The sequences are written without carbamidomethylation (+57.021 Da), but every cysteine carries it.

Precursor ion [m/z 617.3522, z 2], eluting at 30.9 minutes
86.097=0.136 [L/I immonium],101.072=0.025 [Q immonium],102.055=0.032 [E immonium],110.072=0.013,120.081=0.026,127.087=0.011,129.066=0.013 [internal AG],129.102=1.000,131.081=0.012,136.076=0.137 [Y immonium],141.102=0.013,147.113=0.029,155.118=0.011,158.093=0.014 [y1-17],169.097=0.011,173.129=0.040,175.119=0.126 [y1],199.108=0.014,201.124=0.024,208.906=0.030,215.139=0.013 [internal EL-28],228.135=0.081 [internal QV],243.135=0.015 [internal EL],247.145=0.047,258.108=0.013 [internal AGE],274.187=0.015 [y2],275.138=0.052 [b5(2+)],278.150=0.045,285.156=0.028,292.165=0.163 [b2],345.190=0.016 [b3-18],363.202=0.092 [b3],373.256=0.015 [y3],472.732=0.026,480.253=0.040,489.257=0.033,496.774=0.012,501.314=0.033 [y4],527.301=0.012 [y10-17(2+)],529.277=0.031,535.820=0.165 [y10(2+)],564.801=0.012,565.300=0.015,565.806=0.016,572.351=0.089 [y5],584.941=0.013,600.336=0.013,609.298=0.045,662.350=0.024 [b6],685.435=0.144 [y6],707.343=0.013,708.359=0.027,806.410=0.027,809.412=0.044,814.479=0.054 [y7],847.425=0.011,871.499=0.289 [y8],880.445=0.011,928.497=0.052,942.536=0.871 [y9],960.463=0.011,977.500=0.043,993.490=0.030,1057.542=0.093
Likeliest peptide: YKAGELAQVVR
Match probability: 99%
Not ruled out: n/a
Theoretical neutral mass: 1232.6877 Da
Matched intensity: 57%
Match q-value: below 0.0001
Order not shown by the fragments: none

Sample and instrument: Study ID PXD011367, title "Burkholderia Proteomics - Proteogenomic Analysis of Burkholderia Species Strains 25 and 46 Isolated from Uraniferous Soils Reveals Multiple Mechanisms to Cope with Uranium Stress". This sample is of Burkholderia sp. H5.7(2011) origin. The sample: strain: SRS-46; genome: SAMN08567954; material: cells; treatment: uranyl nitrate; dose: 1000 µM uranium; time: 1 day; medium: 4 M medium with 0.04% yeast extract. The peptides come from proteins digested with trypsin. MS used: Q Exactive.